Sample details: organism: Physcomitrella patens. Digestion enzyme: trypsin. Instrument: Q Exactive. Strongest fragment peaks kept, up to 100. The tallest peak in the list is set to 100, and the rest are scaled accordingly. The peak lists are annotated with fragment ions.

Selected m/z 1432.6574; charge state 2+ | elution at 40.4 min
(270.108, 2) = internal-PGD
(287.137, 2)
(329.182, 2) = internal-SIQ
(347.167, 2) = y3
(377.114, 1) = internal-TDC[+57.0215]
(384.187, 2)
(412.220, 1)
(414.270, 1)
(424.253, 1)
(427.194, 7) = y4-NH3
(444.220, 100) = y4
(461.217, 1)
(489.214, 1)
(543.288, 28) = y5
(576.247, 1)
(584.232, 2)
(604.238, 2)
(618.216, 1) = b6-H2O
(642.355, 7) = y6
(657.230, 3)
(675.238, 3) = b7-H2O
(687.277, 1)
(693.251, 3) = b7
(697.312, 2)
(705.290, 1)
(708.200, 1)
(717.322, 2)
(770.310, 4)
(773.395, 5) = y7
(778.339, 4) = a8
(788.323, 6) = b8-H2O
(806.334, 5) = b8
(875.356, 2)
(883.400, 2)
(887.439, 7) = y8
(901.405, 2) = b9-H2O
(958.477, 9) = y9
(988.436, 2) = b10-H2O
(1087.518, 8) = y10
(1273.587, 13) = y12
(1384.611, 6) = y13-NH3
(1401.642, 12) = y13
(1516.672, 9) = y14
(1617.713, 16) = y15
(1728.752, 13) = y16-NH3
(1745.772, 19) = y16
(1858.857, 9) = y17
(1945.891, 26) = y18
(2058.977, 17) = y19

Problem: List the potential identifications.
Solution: TTDC[+57.0215]TGGILSIQTDQGEEANMVVPGDR (very high)

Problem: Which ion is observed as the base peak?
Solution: The m/z 444.220 peak is y4, meaning the last 4 residues (PGDR), charge 1+.

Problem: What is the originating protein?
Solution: Elongation factor Tu (LOC112286856, A0A2K1LBF5, Physcomitrium patens), residues 411 to 437 (shared; other genes: 1).